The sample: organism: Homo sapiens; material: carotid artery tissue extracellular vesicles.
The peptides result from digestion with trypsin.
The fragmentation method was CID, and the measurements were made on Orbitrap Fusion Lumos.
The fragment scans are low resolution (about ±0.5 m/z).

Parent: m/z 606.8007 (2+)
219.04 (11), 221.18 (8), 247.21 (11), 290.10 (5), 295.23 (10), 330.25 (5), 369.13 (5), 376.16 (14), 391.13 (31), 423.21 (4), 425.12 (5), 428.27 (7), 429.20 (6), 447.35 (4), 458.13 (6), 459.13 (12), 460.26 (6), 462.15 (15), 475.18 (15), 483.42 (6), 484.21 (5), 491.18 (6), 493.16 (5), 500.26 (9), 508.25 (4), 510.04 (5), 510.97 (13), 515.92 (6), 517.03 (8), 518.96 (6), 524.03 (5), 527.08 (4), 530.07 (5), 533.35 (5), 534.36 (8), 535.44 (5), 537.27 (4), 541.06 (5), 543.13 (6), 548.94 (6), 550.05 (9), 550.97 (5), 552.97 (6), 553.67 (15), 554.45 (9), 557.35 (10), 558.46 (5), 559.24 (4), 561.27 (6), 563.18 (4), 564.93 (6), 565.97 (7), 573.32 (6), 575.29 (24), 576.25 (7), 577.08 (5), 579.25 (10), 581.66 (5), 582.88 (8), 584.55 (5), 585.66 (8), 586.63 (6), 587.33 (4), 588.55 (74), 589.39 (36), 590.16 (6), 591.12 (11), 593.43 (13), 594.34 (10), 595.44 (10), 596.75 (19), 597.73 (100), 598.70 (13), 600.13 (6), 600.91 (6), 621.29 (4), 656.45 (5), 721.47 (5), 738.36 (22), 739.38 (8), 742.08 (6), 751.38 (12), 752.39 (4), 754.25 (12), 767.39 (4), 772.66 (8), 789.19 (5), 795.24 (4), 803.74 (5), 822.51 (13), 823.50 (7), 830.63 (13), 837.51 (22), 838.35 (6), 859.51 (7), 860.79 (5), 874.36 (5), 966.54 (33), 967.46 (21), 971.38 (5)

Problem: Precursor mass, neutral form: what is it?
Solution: Taking the proton mass 1.00728 off the m/z and then multiplying by 2 gives 1211.587 Da.

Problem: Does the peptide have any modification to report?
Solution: Yes. Reportable: dioxidation on M5.

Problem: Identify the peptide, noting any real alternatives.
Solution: VFEVM[+31.9898]LATDR (confidence 90%)

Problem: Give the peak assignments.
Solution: 219.04 a2; 247.21 b2; 290.10 y2; 376.16 b3; 391.13 y3; 447.35 a4; 462.15 y4; 475.18 b4; 557.35 y9^2+ or y5-H2O; 575.29 y5; 576.25 y5 isotope; 597.73 prec-H2O^2+; 738.36 y6; 739.38 y6 isotope; 751.38 b6; 752.39 b6 isotope; 822.51 b7; 823.50 b7 isotope; 837.51 y7; 838.35 y7 isotope; 966.54 y8; 967.46 y8 isotope

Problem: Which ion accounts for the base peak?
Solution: m/z 597.73, ion prec-H2O^2+, the whole peptide after loss of water.

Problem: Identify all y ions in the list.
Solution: y2, y3, y4, y5, y6, y7 and y8.

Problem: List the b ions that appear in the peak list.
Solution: b2, b3, b4, b6 and b7.